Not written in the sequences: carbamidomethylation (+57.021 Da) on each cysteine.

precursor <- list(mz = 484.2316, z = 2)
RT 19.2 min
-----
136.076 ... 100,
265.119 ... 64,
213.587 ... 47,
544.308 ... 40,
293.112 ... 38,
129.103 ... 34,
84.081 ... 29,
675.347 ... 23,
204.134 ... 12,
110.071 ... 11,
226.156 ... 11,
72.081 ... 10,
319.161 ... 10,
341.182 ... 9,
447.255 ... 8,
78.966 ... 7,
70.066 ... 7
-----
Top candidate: YEMPKDGK (99%)
Mods: none; Molecular formula: C42H66N10O14S; Intensity explained: 84%; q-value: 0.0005; Residues the ladder does not order: Y1-E2, G7-K8
Ion assignments: [(204.134, "y2 +GK"), (319.161, "y3 +D"), (447.255, "y4 +K"), (544.308, "y5 +P"), (675.347, "y6 +M"), (293.112, "b2 +YE"), (129.103, "y1-H2O"), (265.119, "a2"), (226.156, "PK internal"), (341.182, "PKD internal"), (70.066, "imm P"), (84.081, "imm K-NH3"), (136.076, "imm Y")]

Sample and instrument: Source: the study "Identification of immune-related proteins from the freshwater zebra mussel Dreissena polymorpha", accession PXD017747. Organism: Dreissena polymorpha. Enzyme: trypsin. Analysis was carried out on Q Exactive HF.